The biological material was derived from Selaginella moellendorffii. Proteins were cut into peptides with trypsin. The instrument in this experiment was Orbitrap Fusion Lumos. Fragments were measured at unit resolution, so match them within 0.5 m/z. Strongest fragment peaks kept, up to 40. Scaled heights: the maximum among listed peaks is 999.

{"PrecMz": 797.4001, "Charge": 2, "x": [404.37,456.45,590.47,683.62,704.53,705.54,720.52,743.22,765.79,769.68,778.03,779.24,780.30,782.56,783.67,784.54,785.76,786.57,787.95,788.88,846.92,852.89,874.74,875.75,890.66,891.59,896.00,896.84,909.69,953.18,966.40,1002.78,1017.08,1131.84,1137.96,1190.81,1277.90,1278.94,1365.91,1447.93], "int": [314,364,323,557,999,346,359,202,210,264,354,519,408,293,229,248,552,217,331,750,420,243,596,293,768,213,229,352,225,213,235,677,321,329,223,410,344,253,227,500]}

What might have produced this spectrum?
  DISFEQAVNWSAVK 99%

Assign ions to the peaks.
[(404.37, "y4"), (590.47, "y5"), (683.62, "y12^2"), (704.53, "y6"), (705.54, "y6+i"), (720.52, "b6"), (788.88, "precursor-H2O^2"), (874.74, "y8"), (875.75, "y8+i"), (890.66, "b8"), (891.59, "b8+i"), (1002.78, "y9"), (1131.84, "y10"), (1190.81, "b10"), (1277.90, "b11"), (1365.91, "y12"), (1447.93, "b13")]

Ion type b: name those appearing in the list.
b6, b8, b10, b11 and b13.

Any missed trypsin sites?
No site was missed.

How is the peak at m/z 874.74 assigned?
m/z 874.74 is due to y8, that is, the last 8 residues (AVNWSAVK), charge 1+.

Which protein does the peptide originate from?
Glycoside hydrolase family 1 protein (SELMODRAFT_183972, D8SZ06), residues 209 to 222 (shared; other genes: 1).